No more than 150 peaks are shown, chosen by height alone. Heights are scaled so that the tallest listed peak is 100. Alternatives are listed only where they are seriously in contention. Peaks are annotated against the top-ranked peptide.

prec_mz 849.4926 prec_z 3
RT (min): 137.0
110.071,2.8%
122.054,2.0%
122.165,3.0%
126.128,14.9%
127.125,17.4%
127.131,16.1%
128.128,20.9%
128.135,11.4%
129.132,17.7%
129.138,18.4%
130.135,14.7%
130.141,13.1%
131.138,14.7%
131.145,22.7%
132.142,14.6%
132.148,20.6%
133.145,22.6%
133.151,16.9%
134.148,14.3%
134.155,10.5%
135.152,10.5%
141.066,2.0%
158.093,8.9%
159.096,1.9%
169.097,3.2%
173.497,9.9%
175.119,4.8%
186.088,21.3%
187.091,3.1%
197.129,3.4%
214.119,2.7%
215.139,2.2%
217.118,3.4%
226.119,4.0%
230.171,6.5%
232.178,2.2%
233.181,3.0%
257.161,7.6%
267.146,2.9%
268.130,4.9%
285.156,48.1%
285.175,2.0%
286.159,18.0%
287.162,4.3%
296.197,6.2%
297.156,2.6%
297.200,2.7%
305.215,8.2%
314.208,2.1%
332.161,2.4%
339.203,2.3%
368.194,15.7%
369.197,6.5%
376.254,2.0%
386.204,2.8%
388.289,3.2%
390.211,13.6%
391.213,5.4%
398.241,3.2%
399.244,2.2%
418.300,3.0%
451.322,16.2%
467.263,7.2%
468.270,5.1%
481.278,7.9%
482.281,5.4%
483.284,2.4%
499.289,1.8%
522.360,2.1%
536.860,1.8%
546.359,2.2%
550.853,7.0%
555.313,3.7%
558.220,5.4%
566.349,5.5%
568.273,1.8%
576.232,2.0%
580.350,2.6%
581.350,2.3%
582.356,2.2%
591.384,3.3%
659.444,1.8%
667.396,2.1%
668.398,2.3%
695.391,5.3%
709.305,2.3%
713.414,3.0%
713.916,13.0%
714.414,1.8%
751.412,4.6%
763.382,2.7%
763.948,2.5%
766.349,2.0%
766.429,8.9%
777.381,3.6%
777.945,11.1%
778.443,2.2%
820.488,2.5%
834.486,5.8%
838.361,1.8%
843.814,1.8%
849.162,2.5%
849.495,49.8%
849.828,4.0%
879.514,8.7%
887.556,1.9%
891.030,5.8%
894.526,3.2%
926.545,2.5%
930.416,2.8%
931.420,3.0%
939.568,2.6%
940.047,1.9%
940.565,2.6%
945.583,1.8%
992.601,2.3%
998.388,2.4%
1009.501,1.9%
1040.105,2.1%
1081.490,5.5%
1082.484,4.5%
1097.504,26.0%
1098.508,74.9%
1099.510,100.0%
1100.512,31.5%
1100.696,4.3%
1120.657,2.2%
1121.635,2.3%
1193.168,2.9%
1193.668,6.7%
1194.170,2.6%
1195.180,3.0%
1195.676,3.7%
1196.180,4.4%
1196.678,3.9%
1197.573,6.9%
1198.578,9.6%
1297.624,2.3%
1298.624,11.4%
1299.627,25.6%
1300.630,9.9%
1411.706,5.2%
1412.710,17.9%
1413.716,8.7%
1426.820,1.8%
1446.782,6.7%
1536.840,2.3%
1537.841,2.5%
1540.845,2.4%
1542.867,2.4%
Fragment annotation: 451.32 y1+ +K(+304.21), 566.35 y2+ +D, 695.39 y3+ +E, 766.43 y4+ +A, 879.51 y5+ +L, 992.60 y6+ +I, 1120.66 y7+ +Q, 1446.78 y10+ +PND, 940.05 y11++ +K(+304.21), 1040.11 y13++ +SL, 555.31 b2+ +(+304.21)-YS, 668.40 b3+ +L, 1100.70 b4+ +K(+304.21), 550.85 b4++, 1426.82 b7+ +PND, 713.92 b7++, 777.95 b8++ +Q, 834.49 b9++ +I, 891.03 b10++ +L, 926.55 b11++ +A, 843.81 precursor-NH3+++, 849.50 precursor+++, 305.22 whole tag, 126.13 reporter, 127.13 reporter, 127.13 reporter, 128.13 reporter, 128.14 reporter, 129.13 reporter, 129.14 reporter, 130.14 reporter, 130.14 reporter, 131.14 reporter, 131.15 reporter, 132.14 reporter, 132.15 reporter, 133.15 reporter, 133.15 reporter, 134.15 reporter, 134.16 reporter, 135.15 reporter, 714.41 b7++ isotope, 778.44 b8++ isotope, 849.83 precursor+++ isotope
Best candidate: (+304.21)-YSLK(+304.21)PNDQILAEDK(+304.21) (prob. 0.99)
Modified residues: a TMTpro tag on the N-terminus, a TMTpro tag on K4 and a TMTpro tag on K14
Intensity explained: 39%
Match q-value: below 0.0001
From protein: Adenosine kinase (Adk, P55264)
Location: 47-60
Taxon: Mus musculus

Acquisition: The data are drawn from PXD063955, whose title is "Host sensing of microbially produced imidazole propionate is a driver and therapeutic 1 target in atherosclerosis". Biological source: Mus musculus. Proteins were cut into peptides with trypsin. Acquisition details: instrument Orbitrap Fusion, fragmentation HCD.